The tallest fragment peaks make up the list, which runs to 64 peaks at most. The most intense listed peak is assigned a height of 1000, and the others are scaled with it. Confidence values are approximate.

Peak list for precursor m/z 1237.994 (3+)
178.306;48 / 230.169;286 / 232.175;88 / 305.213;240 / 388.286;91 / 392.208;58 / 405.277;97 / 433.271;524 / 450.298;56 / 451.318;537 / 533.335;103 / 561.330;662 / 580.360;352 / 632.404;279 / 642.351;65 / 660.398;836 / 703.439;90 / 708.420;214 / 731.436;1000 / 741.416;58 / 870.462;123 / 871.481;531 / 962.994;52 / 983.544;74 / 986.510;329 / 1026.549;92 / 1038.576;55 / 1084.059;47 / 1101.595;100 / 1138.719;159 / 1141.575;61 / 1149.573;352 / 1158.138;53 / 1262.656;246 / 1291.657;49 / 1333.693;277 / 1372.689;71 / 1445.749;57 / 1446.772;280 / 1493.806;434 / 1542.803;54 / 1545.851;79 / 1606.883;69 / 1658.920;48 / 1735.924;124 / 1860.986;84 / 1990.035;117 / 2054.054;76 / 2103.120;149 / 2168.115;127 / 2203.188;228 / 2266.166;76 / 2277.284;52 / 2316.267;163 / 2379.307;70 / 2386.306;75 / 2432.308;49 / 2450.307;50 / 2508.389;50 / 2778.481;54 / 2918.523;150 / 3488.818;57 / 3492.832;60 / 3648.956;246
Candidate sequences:
- [TMTpro]-QQVAPM[Oxidation]DDETGK[TMTpro]ELVLALYDYQEK[TMTpro] (very high, 99%)
Molecular formula: C146[13C]21H266N32[15N]6O53S
Theoretical neutral mass: 3710.9535 Da
Share of listed intensity explained: 70%
Bonds covered: 17 of 23
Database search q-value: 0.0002
Source protein: Spectrin alpha chain, non-erythrocytic 1 (Sptan1, P16546)
Observed mass: 3710.960 Da
Order not fixed by the main ion series: P5-T10, G11-K12
Labelled peaks: 451.318 -> y1; 580.360 -> y2; 708.420 -> y3; 871.481 -> y4; 986.510 -> y5; 1149.573 -> y6; 1262.656 -> y7; 1333.693 -> y8; 1446.772 -> y9; 1545.851 -> y10; 1658.920 -> y11; 2277.284 -> y14; 433.271 -> b1; 561.330 -> b2; 660.398 -> b3; 731.436 -> b4; 962.994 -> b12²⁺; 1084.059 -> b14²⁺; 2266.166 -> b15; 2450.307 -> b17; 1026.549 -> b7-CH4SO; 1141.575 -> b8-CH4SO; 1860.986 -> b12-CH4SO; 1990.035 -> b13-CH4SO; 2103.120 -> b14-CH4SO; 2386.306 -> b17-CH4SO; 2432.308 -> b17-H2O; 405.277 -> a1; 533.335 -> a2; 632.404 -> a3; 703.439 -> a4; 305.213 -> tag ion

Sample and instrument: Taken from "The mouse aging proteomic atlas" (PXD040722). Organism: Mus musculus. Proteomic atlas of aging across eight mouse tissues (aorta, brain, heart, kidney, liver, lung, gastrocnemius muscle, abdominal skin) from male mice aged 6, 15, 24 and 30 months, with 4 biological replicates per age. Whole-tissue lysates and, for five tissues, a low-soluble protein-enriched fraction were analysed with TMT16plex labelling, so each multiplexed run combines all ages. The sample: strain: C57BL/6J; genotype: wild type; mixed in run: ages 6, 15, 24 and 30 months. The proteins had been digested by trypsin. The instrument used was Orbitrap Fusion Lumos.